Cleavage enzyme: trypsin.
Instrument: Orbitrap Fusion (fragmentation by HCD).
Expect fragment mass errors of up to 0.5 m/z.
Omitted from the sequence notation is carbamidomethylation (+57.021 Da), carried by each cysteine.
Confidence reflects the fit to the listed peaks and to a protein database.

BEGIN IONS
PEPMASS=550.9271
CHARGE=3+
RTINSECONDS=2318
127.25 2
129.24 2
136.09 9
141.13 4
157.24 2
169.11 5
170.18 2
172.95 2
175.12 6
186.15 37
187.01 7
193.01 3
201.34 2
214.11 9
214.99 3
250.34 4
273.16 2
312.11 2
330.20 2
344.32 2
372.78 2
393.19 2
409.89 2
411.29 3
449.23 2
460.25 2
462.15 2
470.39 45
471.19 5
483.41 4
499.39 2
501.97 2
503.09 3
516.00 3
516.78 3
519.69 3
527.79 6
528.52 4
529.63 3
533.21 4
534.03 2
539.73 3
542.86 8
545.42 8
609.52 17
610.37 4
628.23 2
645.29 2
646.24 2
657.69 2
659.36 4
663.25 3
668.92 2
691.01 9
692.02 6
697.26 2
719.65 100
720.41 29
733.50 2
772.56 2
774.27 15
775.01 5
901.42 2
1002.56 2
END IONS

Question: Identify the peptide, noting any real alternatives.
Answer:
* NVGYYDGGYYAPRR: 99%

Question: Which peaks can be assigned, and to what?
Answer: 719.65 is y12++ | 470.39 is y8++ | 186.15 is a2+ | 609.52 is y10++ | 691.01 is y11++ | 136.09 is imm. Y | 214.11 is b2+ | 527.79 is y9++ | 175.12 is y1+ | 411.29 is y3-NH3+ | 499.39 is y4+

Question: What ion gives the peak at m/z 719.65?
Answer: At m/z 719.65 the ion is y12++, which denotes the last 12 residues (GYYDGGYYAPRR), charge 2+.

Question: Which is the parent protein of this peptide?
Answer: Rhodanese domain-containing protein (KEC54_12210, A0A2N9ASP4), residues 98 to 111.

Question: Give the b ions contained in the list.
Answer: b2.

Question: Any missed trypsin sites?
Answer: Count: 1. Location: after R13.